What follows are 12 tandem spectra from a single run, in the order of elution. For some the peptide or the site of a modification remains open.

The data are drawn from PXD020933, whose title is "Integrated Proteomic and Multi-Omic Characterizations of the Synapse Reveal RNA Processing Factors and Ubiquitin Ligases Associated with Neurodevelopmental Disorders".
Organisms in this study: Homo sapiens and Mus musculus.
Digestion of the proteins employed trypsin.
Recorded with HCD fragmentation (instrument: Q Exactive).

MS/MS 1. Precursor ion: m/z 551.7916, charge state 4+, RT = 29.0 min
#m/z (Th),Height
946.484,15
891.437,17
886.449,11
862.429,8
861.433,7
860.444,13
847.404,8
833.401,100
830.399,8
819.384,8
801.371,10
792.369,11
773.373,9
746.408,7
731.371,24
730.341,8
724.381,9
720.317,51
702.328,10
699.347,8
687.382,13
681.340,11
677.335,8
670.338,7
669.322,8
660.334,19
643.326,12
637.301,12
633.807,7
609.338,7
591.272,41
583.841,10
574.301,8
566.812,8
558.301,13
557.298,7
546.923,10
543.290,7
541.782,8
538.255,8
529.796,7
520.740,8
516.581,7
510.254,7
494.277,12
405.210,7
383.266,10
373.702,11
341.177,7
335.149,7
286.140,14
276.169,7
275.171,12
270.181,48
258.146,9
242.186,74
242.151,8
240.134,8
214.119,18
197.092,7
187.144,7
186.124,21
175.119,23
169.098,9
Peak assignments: none
Candidate: not identified
Observed mass: 2203.137 Da

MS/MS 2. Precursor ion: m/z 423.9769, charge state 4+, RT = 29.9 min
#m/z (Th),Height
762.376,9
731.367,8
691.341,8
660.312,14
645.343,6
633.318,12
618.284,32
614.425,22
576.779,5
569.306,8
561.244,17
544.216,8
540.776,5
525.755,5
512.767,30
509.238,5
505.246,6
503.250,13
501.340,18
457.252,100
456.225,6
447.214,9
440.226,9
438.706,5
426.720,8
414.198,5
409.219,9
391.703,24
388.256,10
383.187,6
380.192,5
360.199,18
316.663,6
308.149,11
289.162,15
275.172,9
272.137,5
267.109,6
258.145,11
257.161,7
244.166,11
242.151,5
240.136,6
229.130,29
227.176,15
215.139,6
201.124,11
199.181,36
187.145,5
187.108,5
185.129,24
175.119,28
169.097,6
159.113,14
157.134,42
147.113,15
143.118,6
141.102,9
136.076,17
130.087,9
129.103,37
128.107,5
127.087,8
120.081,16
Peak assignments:
175.12: y1+ +R
289.16: y2+ +N
360.20: y3+ +A
457.25: y4+ +P
229.13: y4++
185.13: b2+ +AL
272.14: y2-NH3+
440.23: y4-NH3+
157.13: a2+
380.19: internal IEH
509.24: internal IEHE
Candidate: ALIEHEMKNGIPANR
Chance of being right: 0.90
Also possible: -
Modifications: none; Formula: C72H121N23O22S; Share of listed intensity explained: 32%; Observed mass: 1691.878 Da

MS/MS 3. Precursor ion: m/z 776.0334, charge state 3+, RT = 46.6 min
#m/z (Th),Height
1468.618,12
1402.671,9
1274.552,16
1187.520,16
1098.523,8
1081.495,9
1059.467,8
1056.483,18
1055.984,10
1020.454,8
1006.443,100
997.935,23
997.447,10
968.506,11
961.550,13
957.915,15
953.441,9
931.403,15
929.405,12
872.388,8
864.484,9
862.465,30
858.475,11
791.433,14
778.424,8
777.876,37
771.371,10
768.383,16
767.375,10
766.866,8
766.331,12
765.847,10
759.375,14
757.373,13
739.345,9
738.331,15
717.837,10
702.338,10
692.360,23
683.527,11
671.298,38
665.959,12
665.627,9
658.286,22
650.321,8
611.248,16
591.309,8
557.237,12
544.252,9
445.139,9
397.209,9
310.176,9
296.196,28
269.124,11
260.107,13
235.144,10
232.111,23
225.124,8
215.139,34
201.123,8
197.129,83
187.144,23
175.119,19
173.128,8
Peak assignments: none
Candidate: unassigned
Observed mass: 2325.078 Da

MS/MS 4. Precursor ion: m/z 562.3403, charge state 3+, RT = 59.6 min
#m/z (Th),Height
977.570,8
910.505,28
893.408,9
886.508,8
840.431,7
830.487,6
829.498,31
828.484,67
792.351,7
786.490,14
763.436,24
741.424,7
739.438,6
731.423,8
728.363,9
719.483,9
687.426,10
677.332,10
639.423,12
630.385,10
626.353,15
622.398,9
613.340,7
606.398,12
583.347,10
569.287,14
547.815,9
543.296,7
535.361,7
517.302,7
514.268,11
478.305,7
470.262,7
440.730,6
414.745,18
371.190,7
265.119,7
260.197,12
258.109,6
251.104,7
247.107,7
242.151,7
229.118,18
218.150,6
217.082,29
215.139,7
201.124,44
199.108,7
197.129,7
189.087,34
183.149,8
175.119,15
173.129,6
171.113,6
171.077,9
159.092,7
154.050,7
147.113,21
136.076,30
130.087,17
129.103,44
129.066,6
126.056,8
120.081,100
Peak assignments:
147.11: y1+ +K
260.20: y2+ +I
517.30: y4+ +QE
630.39: y5+ +I
731.42: y6+ +T
828.48: y7+ +P
414.75: y7++
639.42: b6+
786.49: b7+ +F
129.10: y1-H2O+
130.09: y1-NH3+
622.40: b6-NH3+
120.08: imm(F)
Candidate: VKVVVNFAPTIQEIK
Chance of being right: 0.99
Also possible: -
Modifications: none; Formula: C79H133N19O21; Share of listed intensity explained: 37%; Observed mass: 1683.999 Da

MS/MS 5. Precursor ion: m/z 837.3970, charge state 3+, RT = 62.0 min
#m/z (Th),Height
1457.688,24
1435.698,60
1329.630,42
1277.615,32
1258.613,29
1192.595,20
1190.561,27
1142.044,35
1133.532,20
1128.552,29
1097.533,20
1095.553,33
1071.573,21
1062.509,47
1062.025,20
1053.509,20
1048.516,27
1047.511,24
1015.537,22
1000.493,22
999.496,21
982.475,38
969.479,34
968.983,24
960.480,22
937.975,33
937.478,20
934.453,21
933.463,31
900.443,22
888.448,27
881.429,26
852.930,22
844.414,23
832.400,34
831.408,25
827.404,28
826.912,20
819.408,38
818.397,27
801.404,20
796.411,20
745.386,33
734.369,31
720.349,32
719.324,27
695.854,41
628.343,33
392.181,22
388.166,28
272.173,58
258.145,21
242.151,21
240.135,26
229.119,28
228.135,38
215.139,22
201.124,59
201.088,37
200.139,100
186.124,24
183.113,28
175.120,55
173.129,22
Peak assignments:
719.32: y6+
832.40: y7+ +I
933.46: y8+ +T
1062.51: y9+ +E
1435.70: y12+ +PLY
968.98: y17++
1062.03: y18++ +W
1142.04: y19++ +C(cam)
228.14: b2+ +NI
388.17: b3+ +C(cam)
881.43: y15-NH3++
960.48: y17-NH3++
1053.51: y18-NH3++
1133.53: y19-NH3++
200.14: a2+
831.41: precursor-H2O+++
969.48: y17++ 13C
Candidate: NIC(cam)WGTQSKPLYETIEDNDVK
Chance of being right: 0.90
Also possible: -
Modifications: carbamidomethylation on C3; Formula: C109H168N28O38S; Share of listed intensity explained: 30%; Observed mass: 2509.169 Da

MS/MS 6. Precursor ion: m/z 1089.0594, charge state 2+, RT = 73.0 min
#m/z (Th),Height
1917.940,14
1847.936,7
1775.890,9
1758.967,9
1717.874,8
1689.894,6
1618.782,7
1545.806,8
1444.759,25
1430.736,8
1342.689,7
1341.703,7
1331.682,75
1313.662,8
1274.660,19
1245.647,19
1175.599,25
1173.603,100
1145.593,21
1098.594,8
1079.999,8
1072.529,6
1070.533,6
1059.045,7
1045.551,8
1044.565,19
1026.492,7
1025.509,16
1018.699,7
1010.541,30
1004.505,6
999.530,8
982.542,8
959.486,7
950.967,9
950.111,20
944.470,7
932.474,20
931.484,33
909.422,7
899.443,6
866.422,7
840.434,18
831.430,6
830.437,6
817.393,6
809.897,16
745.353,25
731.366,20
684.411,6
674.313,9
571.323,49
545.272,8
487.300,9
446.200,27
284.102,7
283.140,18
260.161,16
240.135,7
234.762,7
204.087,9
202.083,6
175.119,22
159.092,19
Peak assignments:
260.16: y2+ +IQ
1004.51: y9+
840.43: b8+
1010.54: b10+ +GL
1173.60: b11+ +Y
1341.70: b13+ +PA
1618.78: b15+ +NY
809.90: b15++
1717.87: b16+ +V
1917.94: b18+ +EA
959.49: b18++
950.97: b18-NH3++
982.54: a10+
283.14: internal PAN
545.27: internal PANYV
674.31: internal PANYVE
Candidate: GRLDNGQVGLYPANYVEAIQ
Chance of being right: 0.90
Also possible: -
Modifications: none; Formula: C96H149N27O31; Share of listed intensity explained: 29%; Observed mass: 2176.104 Da

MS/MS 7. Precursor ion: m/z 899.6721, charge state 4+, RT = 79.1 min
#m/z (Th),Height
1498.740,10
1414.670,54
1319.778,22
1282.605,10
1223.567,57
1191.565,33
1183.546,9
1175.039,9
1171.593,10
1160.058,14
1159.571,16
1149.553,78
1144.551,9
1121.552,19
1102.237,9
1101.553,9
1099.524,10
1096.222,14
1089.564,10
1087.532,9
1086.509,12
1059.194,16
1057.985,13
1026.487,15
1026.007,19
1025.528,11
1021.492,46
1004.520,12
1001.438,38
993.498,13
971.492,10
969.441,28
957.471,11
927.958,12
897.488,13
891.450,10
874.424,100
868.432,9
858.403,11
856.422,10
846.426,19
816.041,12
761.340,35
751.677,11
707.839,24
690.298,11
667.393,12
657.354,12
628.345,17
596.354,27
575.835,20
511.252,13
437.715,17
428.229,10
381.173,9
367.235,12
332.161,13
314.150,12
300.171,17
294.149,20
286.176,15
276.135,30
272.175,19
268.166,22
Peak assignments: none
Candidate: no peptide assigned
Observed mass: 3594.659 Da

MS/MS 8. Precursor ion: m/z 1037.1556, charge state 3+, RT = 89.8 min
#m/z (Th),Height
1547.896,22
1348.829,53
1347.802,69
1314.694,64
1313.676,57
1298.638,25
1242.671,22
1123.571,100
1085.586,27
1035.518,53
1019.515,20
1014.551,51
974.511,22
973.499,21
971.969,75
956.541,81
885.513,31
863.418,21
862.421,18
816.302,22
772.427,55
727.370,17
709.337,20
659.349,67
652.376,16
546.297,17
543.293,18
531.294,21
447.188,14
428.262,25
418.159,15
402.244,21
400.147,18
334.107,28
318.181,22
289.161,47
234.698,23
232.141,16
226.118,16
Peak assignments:
289.16: y2+ +NR
402.24: y3+ +L
531.29: y4+ +E
659.35: y5+ +Q
772.43: y6+ +L
885.51: y7+ +L
1014.55: y8+ +E
1242.67: y10+ +DL
971.97: y17++
447.19: b4+
Candidate: VMSEMLTEM(ox)VPGQEDSSDLELLQELNR
Chance of being right: 0.50
Also possible: VMSEM(ox)LTEMVPGQEDSSDLELLQELNR (0.35)
Observed mass: 3108.445 Da

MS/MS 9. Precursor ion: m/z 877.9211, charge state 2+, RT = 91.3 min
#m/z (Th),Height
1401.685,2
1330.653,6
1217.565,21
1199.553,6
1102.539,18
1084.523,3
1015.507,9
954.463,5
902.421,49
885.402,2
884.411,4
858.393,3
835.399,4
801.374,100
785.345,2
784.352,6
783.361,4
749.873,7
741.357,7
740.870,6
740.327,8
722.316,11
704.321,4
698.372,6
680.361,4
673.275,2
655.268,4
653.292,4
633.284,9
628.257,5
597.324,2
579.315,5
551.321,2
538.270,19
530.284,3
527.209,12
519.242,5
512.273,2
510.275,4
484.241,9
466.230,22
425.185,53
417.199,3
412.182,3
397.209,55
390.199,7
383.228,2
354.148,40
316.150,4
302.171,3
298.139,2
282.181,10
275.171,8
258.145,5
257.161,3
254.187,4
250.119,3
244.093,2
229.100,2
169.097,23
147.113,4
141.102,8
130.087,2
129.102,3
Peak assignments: none
Candidate: unassigned
Observed mass: 1753.828 Da

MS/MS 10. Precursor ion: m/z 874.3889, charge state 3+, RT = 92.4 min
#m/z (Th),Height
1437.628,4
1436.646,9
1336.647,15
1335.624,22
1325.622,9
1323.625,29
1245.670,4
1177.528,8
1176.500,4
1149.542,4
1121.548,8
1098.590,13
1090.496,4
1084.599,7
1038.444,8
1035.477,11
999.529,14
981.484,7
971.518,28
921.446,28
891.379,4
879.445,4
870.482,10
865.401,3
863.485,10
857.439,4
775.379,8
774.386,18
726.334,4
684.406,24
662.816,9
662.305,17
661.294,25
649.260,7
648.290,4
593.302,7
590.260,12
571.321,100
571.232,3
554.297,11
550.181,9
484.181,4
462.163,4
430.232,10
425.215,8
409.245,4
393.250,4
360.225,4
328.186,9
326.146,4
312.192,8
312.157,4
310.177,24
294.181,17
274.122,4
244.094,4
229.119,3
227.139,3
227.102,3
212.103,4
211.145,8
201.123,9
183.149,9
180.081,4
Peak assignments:
430.23: y4+
590.26: y5+ +C(cam)
661.29: y6+ +A
774.39: y7+ +I
921.45: y8+ +F
1149.54: y10+ +DI
1436.65: y13+ +GDD
648.29: b5+
891.38: b7+ +QD
1038.44: b8+ +F
1035.48: y18-NH3++
Candidate: QVM(ox)C(cam)LQDFFGDDDIFIAC(cam)GPEK
Chance of being right: 0.90
Also possible: -
Modifications: oxidation on M3, carbamidomethylation on C4 and carbamidomethylation on C18; Formula: C114H169N27O38S3; Share of listed intensity explained: 20%; Observed mass: 2620.145 Da

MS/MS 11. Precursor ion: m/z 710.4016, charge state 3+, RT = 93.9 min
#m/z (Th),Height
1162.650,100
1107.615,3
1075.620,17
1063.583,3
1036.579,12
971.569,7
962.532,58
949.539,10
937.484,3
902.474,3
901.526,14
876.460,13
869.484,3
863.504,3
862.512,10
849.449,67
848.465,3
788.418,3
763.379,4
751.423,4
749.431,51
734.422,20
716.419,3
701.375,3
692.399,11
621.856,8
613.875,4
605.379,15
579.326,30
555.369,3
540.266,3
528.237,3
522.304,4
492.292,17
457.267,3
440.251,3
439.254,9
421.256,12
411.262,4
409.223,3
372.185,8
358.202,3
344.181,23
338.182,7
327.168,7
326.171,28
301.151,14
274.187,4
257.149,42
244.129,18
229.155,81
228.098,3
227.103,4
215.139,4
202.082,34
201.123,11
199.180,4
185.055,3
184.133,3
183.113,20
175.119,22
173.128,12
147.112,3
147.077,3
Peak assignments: none
Candidate: unknown
Observed mass: 2128.183 Da
Seems to contain ions of: SNVASSAAC(cam)SSASSLGLGLAYR, charge 3, m/z 710.35; its peaks: y1+ 175.12, b2+ 202.08, b3+ 301.15, y2+ 338.18, b4+ 372.19, y3+ 409.22, y4+ 522.30, y5+ 579.33, y7+ 749.43, y8+ 862.51, y10+ 1036.58, y11+ 1107.62

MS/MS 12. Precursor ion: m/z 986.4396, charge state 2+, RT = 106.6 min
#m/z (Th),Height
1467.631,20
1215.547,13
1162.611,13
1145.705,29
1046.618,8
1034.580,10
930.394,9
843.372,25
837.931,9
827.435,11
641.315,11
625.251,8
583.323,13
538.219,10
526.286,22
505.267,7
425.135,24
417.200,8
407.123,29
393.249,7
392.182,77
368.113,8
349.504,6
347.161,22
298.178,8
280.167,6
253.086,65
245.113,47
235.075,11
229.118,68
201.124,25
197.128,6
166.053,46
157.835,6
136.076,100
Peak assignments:
166.05: y1+ +M(ox)
253.09: y2+ +S
368.11: y3+ +D
425.14: y4+ +G
538.22: y5+ +L
625.25: y6+ +S
1467.63: y14+
229.12: b2+ +DL
392.18: b3+ +Y
505.27: b4+ +L
235.08: y2-H2O+
407.12: y4-H2O+
201.12: a2+
280.17: internal PLS-H2O
298.18: internal PLS
526.29: internal PLSLD
641.32: internal PLSLDD
136.08: imm(Y)
Candidate: DLYLPLSLDDSDSLGDSM(ox)
Chance of being right: 0.99
Also possible: -
Modifications: oxidation on M18; Formula: C83H130N18O35S; Share of listed intensity explained: 69%; Observed mass: 1970.865 Da